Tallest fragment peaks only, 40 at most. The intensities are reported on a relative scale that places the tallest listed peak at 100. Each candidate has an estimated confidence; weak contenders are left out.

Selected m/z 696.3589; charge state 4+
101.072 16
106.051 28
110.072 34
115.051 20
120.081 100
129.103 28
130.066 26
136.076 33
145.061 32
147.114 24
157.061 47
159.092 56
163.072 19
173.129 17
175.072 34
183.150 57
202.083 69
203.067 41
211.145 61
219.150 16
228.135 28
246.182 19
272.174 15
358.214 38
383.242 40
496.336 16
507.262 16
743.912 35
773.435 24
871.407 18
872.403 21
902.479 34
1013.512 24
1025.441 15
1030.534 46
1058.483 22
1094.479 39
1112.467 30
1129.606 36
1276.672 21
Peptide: SDLFFHDYSIAPLFVQENYIHVK
Confidence: very high
Competing matches: none close
Formula: C133H188N30O36 | Theoretical neutral mass: 2781.3803 Da | Mass error: +9.4 ppm | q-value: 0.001 | Neutral mass: 2781.406 Da | Residues whose order the peaks leave open: S1-D2, L3-Y8, I10-A11, P12-L13, N18-I20
Explained peaks: 147.114 -> y1; 246.182 -> y2; 383.242 -> y3; 773.435 -> y6; 902.479 -> y7; 1030.534 -> y8; 1129.606 -> y9; 1276.672 -> y10; 743.912 -> y12 2+; 203.067 -> b2; 1025.441 -> b8; 1112.467 -> b9; 129.103 -> y1-H2O; 1013.512 -> y8-NH3; 507.262 -> y8-NH3 2+; 175.072 -> a2; 183.150 -> internal-PL-CO; 211.145 -> internal-PL; 228.135 -> internal-VQ; 358.214 -> internal-PLF; 101.072 -> imm(Q); 110.072 -> imm(H); 120.081 -> imm(F); 136.076 -> imm(Y)

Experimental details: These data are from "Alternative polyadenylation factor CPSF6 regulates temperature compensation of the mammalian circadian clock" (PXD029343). Taxon: Homo sapiens. Protease for the digest: trypsin. The fragmentation method was HCD, and the measurements were made on Q Exactive HF.